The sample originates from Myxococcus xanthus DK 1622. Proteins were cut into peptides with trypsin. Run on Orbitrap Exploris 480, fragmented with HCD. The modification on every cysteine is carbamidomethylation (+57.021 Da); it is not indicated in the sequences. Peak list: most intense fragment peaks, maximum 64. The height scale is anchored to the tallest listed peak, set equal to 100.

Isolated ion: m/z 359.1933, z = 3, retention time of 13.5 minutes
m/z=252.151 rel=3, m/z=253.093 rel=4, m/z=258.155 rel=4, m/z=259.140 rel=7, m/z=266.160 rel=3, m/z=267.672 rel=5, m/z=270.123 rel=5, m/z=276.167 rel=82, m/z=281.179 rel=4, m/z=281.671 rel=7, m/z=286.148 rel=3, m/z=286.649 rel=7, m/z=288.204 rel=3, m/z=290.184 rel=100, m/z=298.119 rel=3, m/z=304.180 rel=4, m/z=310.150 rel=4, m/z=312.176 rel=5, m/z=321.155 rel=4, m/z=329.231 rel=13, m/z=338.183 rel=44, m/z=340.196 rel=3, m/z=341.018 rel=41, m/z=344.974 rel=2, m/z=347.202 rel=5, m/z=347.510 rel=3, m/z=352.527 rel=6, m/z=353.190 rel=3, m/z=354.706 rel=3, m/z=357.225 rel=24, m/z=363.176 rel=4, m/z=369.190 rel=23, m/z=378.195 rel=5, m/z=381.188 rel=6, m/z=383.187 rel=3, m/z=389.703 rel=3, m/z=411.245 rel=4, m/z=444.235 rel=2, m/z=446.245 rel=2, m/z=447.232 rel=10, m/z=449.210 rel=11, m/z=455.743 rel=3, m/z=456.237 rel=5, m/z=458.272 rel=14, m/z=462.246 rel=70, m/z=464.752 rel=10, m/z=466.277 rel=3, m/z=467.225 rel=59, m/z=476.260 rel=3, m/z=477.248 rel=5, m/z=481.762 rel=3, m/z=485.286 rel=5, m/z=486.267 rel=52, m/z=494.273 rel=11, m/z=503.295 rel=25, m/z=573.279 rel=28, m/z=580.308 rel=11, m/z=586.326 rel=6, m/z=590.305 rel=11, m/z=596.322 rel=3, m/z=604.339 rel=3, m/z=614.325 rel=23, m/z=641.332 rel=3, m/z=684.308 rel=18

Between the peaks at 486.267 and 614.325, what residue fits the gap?
The match is glutamine (Q): gap 128.058, residue mass 128.059.

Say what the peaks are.
276.167 y2; 462.246 y3; 486.267 b4; 573.279 y4-NH3; 357.225 b3; 614.325 b5; 458.272 a4; 329.231 a3; 590.305 y4; 286.649 y4-H2O^2; 259.140 y2-NH3; 586.326 a5; 258.155 y2-H2O; 353.190 prec-H2O^3; 340.196 b3-NH3; 596.322 b5-H2O; 444.235 y3-H2O

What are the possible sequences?
SRLEQWTR (0.95)
Likely also present: HKDLLEYR, 3+, precursor 358.53. Ions: 266.160 b2; 338.183 y2; 381.188 b3; 467.225 y3; 494.273 b4; 580.308 y4